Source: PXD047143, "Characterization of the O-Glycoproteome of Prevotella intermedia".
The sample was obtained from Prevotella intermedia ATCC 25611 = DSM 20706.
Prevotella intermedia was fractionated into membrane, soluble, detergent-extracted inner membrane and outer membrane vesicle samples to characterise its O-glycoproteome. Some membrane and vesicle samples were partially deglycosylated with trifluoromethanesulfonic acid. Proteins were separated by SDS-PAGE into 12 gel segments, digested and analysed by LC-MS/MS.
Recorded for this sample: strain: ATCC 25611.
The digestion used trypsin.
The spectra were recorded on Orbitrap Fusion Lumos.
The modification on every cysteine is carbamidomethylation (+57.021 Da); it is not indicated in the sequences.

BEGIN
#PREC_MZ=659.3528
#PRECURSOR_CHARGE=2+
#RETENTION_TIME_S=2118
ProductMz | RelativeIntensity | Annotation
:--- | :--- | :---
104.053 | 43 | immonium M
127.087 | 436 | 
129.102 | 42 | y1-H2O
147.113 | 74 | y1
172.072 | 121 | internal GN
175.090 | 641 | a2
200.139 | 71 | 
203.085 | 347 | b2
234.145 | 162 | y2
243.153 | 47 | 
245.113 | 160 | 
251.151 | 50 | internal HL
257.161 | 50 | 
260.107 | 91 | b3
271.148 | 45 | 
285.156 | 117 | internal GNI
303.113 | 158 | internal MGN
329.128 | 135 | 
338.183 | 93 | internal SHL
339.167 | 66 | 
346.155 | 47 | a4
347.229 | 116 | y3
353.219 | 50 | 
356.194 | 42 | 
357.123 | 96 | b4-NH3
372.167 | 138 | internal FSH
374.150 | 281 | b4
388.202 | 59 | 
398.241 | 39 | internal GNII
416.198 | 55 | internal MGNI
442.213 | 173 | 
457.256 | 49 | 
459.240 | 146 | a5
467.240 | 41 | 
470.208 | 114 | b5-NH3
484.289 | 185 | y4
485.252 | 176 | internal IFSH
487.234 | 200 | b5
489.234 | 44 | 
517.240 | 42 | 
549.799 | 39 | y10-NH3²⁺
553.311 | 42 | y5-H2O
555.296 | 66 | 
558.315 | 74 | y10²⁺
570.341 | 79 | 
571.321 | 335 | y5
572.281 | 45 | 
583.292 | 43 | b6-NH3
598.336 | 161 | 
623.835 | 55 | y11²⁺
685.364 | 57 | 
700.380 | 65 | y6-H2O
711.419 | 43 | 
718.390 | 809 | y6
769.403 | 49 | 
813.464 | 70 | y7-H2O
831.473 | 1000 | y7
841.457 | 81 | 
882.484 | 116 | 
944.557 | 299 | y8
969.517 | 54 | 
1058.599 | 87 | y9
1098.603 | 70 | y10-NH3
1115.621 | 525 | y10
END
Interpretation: AMGNIIFSHLSK
Estimated probability: 99%
Mods: none
Calculated mass: 1316.6911 Da
Matched intensity: 76%
Measured neutral mass: 1316.691 Da
Termini: one end was not made by the enzyme
Order taken from the database: none